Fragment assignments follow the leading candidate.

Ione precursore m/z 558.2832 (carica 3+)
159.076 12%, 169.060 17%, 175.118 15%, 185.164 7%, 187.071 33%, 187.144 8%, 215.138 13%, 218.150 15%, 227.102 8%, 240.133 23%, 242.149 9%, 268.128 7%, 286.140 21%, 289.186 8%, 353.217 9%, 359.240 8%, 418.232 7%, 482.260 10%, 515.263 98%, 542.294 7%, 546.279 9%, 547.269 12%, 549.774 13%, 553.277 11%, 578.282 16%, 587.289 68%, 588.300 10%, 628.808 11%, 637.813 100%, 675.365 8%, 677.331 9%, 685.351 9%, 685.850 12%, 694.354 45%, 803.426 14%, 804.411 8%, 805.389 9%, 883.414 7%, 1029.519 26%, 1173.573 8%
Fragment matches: y12^2 637.813 | y9^2 515.263 | y11^2 587.289 | y13^2 694.354 | b2 187.071 | y9 1029.519 | b3 286.140 | b2-H2O 169.060 | y11-H2O^2 578.282 | y2 218.150 | y7 803.426 | LT internal 215.138 | y10-H2O^2 549.774 | y13-H2O^2 13C 685.850 | y5 547.269 | a2 159.076 | y12-H2O^2 628.808 | b5-H2O 482.260 | y13-H2O^2 685.351 | y3 289.186 | PE internal 227.102 | y6 675.365 | LT-CO internal 187.144 | y11 1173.573 | b3-H2O 268.128 | y4 418.232
ID: EGVLTGSPEQKEEAAK
P(correct): 99%
Calculated mass: 1671.8315 Da; Cleavages seen: 11 of 15; Order taken from the database: E1-G2, G6-S7, P8-E9, A15-K16

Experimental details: organism=Cricetulus griseus. The sample: strain: CHO-K1 (monoclonal antibody producing); material: cells; medium: SFM-II; treatment: temperature shift to 31 °C. The protein sample was treated with trypsin for digestion. MS/MS on Orbitrap Eclipse, fragmentation by HCD.